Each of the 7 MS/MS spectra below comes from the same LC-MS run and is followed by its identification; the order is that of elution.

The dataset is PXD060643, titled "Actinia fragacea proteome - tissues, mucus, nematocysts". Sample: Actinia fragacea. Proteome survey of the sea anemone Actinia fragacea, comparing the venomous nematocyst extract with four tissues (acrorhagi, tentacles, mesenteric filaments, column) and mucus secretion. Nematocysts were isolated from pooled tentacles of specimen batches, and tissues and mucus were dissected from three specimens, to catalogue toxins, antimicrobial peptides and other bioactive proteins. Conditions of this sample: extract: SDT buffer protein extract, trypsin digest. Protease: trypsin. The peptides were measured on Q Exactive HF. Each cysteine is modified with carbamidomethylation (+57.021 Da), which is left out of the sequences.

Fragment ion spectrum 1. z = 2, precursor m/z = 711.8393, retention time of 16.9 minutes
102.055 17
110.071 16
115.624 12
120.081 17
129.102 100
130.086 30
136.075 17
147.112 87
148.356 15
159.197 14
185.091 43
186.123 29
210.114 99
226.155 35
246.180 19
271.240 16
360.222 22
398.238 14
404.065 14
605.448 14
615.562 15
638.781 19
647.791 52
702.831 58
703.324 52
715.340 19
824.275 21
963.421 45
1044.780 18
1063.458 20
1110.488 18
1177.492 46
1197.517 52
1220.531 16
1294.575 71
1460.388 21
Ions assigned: 147.11 (y1), 246.18 (y2), 360.22 (y3), 963.42 (y8), 1110.49 (y9), 1197.52 (y10), 1294.58 (y11), 647.79 (y11^2), 226.16 (b2), 1063.46 (b9), 1177.49 (b10), 638.78 (b11^2), 129.10 (y1-H2O), 130.09 (y1-NH3), 702.83 (precursor-H2O^2), 703.32 (precursor-NH3^2), 185.09 (internal PS), 102.06 (imm. E), 120.08 (imm. F)
Top hit: KPSFTEDEENVK (near certain, 99%)

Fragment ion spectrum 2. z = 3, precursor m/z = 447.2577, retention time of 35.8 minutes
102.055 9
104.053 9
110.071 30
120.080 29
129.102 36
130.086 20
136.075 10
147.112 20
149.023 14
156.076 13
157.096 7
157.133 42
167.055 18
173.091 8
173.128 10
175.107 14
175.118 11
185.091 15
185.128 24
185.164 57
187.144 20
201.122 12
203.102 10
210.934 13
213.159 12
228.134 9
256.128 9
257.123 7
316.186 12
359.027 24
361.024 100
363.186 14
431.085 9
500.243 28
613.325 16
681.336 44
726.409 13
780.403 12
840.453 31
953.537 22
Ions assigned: 147.11 (y1), 363.19 (y3), 500.24 (y4), 613.33 (y5), 726.41 (y6), 840.45 (y7), 953.54 (y8), 185.13 (b2), 129.10 (y1-H2O), 130.09 (y1-NH3), 173.09 (y3-H2O^2), 157.13 (a2), 316.19 (internal TTL), 102.06 (imm. E), 110.07 (imm. H)
Top hit: LATTLNLLHSEK (near certain, 99%)

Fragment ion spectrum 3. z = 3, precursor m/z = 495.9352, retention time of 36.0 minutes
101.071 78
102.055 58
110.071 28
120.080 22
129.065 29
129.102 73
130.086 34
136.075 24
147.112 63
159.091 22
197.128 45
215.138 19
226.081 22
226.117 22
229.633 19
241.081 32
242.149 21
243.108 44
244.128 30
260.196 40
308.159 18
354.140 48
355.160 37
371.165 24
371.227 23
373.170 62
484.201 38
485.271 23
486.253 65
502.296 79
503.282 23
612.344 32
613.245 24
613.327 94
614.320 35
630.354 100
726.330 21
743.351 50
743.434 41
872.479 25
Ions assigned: 147.11 (y1), 260.20 (y2), 502.30 (y4), 630.35 (y5), 743.43 (y6), 872.48 (y7), 244.13 (b2), 373.17 (b3), 486.25 (b4), 743.35 (b6), 129.10 (y1-H2O), 130.09 (y1-NH3), 371.23 (y3-NH3), 485.27 (y4-NH3), 613.33 (y5-NH3), 226.12 (b2-H2O), 355.16 (b3-H2O), 726.33 (b6-NH3), 242.15 (internal IQ), 243.11 (internal QN), 371.17 (internal QNQ), 101.07 (imm. Q), 102.06 (imm. E)
Top hit: DKEIQELQNQLK (near certain, 99%)

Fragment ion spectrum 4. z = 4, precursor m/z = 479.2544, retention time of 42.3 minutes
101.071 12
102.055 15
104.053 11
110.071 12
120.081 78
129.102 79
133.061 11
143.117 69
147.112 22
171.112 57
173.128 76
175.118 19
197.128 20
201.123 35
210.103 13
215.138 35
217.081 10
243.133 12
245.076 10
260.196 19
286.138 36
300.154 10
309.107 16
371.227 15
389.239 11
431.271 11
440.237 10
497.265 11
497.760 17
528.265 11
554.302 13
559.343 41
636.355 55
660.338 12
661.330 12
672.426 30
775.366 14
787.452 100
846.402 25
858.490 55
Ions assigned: 175.12 (y1), 431.27 (y3), 660.34 (y5), 775.37 (y6), 846.40 (y7), 243.13 (b2), 215.14 (a2), 101.07 (imm. Q), 102.06 (imm. E)
Top hit: LEDEIKNLLADNDKQR (very likely, 90%)

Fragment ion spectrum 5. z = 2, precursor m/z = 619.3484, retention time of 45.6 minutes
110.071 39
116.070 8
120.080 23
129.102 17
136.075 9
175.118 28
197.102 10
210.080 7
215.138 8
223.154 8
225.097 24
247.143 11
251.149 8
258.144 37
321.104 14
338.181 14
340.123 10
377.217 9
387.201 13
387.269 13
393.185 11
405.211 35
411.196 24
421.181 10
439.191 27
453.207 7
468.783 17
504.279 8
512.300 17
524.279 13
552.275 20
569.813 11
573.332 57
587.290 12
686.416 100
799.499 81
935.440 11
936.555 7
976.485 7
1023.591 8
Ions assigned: 175.12 (y1), 387.27 (y3), 573.33 (y5), 686.42 (y6), 799.50 (y7), 936.56 (y8), 468.78 (y8^2), 1023.59 (y9), 512.30 (y9^2), 569.81 (y10^2), 439.19 (b4), 552.28 (b5), 421.18 (b4-H2O), 411.20 (a4), 524.28 (a5), 197.10 (internal SH-CO), 223.15 (internal HL-CO), 225.10 (internal SH), 251.15 (internal HL), 338.18 (internal SHL), 340.12 (internal DSH), 453.21 (internal DSHL), 110.07 (imm. H)
Top hit: VDSHLLGEVLR (near certain, 99%)

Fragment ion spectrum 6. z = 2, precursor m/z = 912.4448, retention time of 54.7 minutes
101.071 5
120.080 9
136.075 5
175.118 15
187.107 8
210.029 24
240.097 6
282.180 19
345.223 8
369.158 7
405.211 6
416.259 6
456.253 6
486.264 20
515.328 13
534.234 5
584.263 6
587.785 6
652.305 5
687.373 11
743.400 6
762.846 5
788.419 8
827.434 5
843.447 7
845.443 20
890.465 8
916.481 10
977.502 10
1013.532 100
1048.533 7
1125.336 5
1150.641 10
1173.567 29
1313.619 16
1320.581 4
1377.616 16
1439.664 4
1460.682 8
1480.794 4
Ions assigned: 175.12 (y1), 345.22 (y3), 416.26 (y4), 515.33 (y5), 687.37 (y7), 788.42 (y8), 845.44 (y9), 916.48 (y10), 1013.53 (y11), 1173.57 (y12), 1377.62 (y14), 762.85 (y15^2), 187.11 (b2), 827.43 (y9-H2O), 1313.62 (y14-CH4SO), 1460.68 (y15-CH4SO), 282.18 (b3-H2O), 486.26 (b5-H2O), 405.21 (internal SLFG), 120.08 (imm. F)
Top hit: VSLFGM[Oxidation]CPAGTGDVAGIR (near certain, 99%)

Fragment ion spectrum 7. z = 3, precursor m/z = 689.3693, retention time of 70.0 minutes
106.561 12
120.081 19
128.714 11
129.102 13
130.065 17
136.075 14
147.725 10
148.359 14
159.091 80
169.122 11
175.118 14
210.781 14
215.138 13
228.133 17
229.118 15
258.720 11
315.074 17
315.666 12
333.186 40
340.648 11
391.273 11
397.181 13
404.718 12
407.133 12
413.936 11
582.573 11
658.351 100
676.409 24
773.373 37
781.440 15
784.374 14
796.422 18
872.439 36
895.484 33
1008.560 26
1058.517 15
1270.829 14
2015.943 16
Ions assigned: 175.12 (y1), 333.19 (y3), 658.35 (y6), 773.37 (y7), 872.44 (y8), 1058.52 (y9), 228.13 (b2), 796.42 (b7), 895.48 (b8), 1008.56 (b9), 229.12 (internal LD), 159.09 (imm. W)
Top hit: NIKPEDVVIWVDPLDGTR (near certain, 99%)